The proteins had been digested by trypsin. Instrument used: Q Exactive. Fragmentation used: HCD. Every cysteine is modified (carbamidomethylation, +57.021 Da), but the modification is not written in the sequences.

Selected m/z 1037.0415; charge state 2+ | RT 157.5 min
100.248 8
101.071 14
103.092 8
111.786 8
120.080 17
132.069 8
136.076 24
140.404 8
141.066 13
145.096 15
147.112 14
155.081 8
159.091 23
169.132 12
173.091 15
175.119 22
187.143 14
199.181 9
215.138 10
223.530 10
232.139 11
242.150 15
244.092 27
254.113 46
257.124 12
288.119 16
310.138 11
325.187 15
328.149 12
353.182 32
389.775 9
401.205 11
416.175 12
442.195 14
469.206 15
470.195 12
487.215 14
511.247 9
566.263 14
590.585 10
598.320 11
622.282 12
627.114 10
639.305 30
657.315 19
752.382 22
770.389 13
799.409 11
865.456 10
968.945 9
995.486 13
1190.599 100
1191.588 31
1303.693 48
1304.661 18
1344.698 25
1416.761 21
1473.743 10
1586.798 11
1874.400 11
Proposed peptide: TADQAGLIIPVEISVFEDR
ID confidence: confident, 99%
Competing matches: none found
Chemical formula: C92H149N23O31
Monoisotopic mass: 2072.0790 Da
Error: -5.1 ppm
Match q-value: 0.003
Precursor neutral mass: 2072.068 Da
Residues whose order the peaks leave open: T1-A2, G6-L7, P10-E12, I13-V15, F16-D18
Assignments: y_1 at 175.12, y_4 at 566.26, y_7 at 865.46, y_10 at 1190.60, y_11 at 1303.69, y_12 at 1416.76, b_2 at 173.09, b_3 at 288.12, b_4 at 416.18, b_5 at 487.22, b_7 at 657.32, b_8 at 770.39, b_2-H2O at 155.08, b_5-H2O at 469.21, b_5-NH3 at 470.20, b_7-H2O at 639.31, b_8-H2O at 752.38, a_2 at 145.10, int AGL at 242.15, int DQ at 244.09, int QAG at 257.12, imm. Q at 101.07, imm. F at 120.08